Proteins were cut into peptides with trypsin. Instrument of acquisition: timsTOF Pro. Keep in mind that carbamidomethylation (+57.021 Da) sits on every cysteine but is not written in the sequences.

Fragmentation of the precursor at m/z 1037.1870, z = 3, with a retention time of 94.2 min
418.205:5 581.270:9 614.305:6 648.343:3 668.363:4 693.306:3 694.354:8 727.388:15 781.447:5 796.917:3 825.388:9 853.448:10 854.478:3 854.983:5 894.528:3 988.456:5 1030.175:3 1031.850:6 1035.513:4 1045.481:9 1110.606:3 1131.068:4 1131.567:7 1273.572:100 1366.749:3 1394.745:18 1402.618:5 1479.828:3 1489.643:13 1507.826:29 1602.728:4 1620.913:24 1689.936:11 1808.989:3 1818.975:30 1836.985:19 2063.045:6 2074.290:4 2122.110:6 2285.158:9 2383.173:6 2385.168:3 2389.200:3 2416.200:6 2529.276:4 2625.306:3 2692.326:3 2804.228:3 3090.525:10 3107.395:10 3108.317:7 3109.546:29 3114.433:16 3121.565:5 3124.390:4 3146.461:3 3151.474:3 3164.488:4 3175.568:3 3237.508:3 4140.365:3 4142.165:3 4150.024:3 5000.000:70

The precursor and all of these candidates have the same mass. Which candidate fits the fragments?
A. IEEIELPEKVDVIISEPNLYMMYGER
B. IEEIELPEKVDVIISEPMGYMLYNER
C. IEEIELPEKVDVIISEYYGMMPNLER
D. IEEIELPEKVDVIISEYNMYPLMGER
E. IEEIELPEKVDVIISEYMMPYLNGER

(B)
b and y ions matched: 14 for A, 25 for B, 14 for C, 14 for D and 15 for E.

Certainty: 99%
Fragment annotation: {"y3": 418.205, "y4": 581.270, "y5": 694.354, "y6": 825.388, "y7": 988.456, "y8": 1045.481, "y10": 1273.572, "y11": 1402.618, "y12": 1489.643, "y13": 1602.728, "y20": 2383.173, "y22": 2625.306, "b5": 614.305, "b6": 727.388, "b11^2+": 648.343, "b12": 1394.745, "b13": 1507.826, "b14": 1620.913, "b15^2+": 854.478, "b16": 1836.985, "b19": 2122.110, "b20": 2285.158, "b21": 2416.200, "b22": 2529.276, "b23": 2692.326, "y11-17^2+": 693.306, "b15-18": 1689.936, "b16-18": 1818.975, "a12": 1366.749, "a13": 1479.828, "a16": 1808.989, "prec": 3109.546, "internal-PEKVDV": 668.363, "b15^2+ 13C": 854.983}